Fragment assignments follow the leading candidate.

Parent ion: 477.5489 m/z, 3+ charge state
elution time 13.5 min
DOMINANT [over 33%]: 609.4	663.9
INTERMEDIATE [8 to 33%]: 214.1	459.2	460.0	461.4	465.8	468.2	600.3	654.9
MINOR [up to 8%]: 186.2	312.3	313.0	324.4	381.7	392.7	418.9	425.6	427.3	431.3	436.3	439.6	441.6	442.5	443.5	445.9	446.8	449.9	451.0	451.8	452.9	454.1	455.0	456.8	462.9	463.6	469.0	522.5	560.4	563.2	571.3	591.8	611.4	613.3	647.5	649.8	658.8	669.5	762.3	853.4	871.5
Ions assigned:
- y4, 461.4
- y5, 560.4
- y6, 647.5
- y10(2+), 522.5
- y11(2+), 609.4
- y12(2+), 658.8
- b2, 214.1
- b7(2+), 392.7
- b8(2+), 436.3
- y11-H2O(2+), 600.3
- b8-H2O(2+), 427.3
- a2, 186.2
Putative peptide: NVC[Propionamide]HGSDSVENAK
Estimated probability: 0.85
Competing matches: anything else (0.15)
Elemental formula: C56H91N19O23S
Precursor error: -0.5 ppm
Matched intensity: 50%
Measured neutral mass: 1429.625 Da

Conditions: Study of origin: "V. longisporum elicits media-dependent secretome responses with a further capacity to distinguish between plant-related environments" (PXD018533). The sample was sourced from Verticillium longisporum. The protease used was trypsin. Fragment spectra were generated by CID and measured on LTQ Orbitrap Velos. MS2 resolution: low (0.5 m/z tolerance).